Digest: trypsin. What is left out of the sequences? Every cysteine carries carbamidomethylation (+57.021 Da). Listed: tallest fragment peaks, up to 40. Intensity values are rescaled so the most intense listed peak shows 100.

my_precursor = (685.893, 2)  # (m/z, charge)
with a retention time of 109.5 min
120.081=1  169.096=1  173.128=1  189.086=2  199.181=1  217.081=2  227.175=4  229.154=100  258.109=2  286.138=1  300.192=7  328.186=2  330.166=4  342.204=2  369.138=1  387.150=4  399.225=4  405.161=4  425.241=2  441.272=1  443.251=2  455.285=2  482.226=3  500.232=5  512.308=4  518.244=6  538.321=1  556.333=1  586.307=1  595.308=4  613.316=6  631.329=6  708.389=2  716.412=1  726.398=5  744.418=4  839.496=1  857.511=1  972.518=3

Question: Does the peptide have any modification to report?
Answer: No modifications to list.

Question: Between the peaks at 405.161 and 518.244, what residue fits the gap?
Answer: Difference 113.083, in line with leucine or isoleucine (L/I) (residue mass 113.084).

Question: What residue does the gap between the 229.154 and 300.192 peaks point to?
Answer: The peaks are 71.038 apart, matching alanine (A) with residue mass 71.037.

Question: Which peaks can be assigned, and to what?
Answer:
mz,ion
229.154,y2 +PL
300.192,y3 +A
189.086,b2 +ST
405.161,b4 +SE
518.244,b5 +I
631.329,b6 +L
744.418,b7 +L
972.518,b9 +LD
258.109,b3-H2O
387.150,b4-H2O
500.232,b5-H2O
613.316,b6-H2O
726.398,b7-H2O
839.496,b8-H2O
169.096,internal AP
199.181,internal IL-CO
217.081,internal SE
227.175,internal IL
286.138,internal DVA
328.186,internal LDV
330.166,internal SEI
342.204,internal LLD
399.225,internal LDVA
441.272,internal LLDV
443.251,internal SEIL
455.285,internal LLLD

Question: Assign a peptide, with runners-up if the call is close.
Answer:
- STSEILLLDVAPL [near certain]

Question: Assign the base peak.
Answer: m/z 229.154 is identified as y2, representing the last 2 residues (PL), charge 1+.

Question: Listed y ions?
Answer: y2 and y3.

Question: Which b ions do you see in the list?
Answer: b2, b4, b5, b6, b7 and b9.

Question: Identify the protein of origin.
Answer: Heat shock protein 70 (SMACR_08900, A0A8S8ZGZ7), residues 386 to 398.